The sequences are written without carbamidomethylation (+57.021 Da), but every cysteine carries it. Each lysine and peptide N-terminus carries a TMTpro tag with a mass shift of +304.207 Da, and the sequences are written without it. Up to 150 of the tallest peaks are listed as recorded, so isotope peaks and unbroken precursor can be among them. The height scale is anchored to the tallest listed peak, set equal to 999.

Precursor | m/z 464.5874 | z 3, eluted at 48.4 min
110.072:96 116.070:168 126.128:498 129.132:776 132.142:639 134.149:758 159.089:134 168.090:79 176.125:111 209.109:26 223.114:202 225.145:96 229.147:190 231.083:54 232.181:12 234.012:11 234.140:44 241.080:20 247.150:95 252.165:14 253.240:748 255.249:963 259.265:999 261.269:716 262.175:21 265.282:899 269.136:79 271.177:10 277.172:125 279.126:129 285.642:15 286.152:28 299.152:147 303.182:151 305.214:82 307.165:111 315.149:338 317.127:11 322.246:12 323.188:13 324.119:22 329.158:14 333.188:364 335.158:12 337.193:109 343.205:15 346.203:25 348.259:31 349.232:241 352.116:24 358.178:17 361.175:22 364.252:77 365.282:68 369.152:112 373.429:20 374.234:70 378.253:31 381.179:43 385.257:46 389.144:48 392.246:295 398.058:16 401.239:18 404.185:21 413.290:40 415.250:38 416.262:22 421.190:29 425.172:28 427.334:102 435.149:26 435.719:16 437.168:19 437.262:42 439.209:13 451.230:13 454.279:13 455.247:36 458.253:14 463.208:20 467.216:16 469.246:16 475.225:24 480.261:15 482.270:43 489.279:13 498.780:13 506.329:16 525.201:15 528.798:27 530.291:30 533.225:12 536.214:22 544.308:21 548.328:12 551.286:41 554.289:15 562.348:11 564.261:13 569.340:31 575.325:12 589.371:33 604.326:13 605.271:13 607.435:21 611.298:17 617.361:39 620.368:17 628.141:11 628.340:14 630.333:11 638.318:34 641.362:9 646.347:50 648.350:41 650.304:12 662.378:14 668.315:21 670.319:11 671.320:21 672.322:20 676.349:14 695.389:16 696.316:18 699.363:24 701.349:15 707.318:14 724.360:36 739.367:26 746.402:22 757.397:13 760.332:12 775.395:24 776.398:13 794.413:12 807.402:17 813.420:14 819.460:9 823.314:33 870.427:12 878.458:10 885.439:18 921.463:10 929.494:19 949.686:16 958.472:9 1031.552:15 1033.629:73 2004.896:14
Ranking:
  SPQEETLQR, very likely
Modified residues: only the fixed ones | Elemental formula: C52[13C]7H99N15[15N]2O21 | Monoisotopic mass: 1390.7377 Da | Share of listed intensity explained: 27% | Bond coverage: 5 of 8 | Observed mass: 1390.740 Da
Ions assigned:
reporter: 129.13
reporter: 134.15
reporter: 132.14
reporter: 126.13
b(1): 392.25
y(2): 303.18
tag ion: 305.21
a(1): 364.25
y(5): 646.35
b(3): 617.36
a(3): 589.37
y(2)-NH3: 286.15
y(6): 775.40
b(4): 746.40
y(3): 416.26
y(7)-H2O: 885.44
y(5)-H2O: 628.34
y(6) 13C: 776.40
b(6)-H2O: 958.47

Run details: The sample analysed here came from Cricetulus griseus. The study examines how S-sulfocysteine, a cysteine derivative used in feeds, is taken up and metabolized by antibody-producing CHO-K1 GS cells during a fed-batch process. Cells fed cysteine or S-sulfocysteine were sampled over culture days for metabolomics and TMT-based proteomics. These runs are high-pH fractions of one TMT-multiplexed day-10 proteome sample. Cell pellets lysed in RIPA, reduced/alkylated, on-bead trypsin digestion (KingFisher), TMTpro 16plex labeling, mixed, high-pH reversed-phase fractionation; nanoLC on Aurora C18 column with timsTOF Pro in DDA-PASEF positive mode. Sample details: run type: fraction series; strain: CHO-K1 GS; material: cells; extract: tryptic peptides, high pH reversed-phase fraction; fraction: fraction 1. Enzyme used for proteolysis: trypsin. Instrument used: timsTOF Pro.